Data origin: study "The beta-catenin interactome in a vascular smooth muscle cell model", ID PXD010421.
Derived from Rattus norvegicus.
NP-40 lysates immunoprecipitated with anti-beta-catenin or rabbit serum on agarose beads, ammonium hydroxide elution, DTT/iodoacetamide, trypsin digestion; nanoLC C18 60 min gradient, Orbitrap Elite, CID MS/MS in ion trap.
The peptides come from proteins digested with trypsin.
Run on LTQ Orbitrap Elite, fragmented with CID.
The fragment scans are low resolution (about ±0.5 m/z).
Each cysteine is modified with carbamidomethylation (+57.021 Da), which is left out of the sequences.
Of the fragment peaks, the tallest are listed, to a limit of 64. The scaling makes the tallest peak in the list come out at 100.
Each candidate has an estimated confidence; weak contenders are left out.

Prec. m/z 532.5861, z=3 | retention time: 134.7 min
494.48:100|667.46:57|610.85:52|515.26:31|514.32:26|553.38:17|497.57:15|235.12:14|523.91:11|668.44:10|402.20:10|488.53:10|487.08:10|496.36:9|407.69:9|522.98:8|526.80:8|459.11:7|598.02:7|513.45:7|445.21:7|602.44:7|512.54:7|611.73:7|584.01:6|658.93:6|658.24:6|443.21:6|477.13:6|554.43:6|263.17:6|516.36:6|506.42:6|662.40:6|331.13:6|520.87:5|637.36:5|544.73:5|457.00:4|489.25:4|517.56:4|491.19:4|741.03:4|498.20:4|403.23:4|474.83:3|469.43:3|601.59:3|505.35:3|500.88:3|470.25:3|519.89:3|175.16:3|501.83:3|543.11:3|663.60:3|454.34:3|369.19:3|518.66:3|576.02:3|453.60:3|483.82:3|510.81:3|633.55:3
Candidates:
1) DFLDEYIFLAVGR and a calcium ion in place of two protons (+37.947 Da), position not fixed by the fragments 0.90
Precursor neutral mass: 1594.736 Da
Ion assignments: 175.16 -> y1 | 235.12 -> a2 | 263.17 -> b2 | 331.13 -> y3 | 402.20 -> y4 | 491.19 -> b4 | 515.26 -> y5 | 516.36 -> y5 iso1 | 553.38 -> y9^2 | 610.85 -> y10^2 | 658.24 -> b5 | 662.40 -> y6 | 667.46 -> y11^2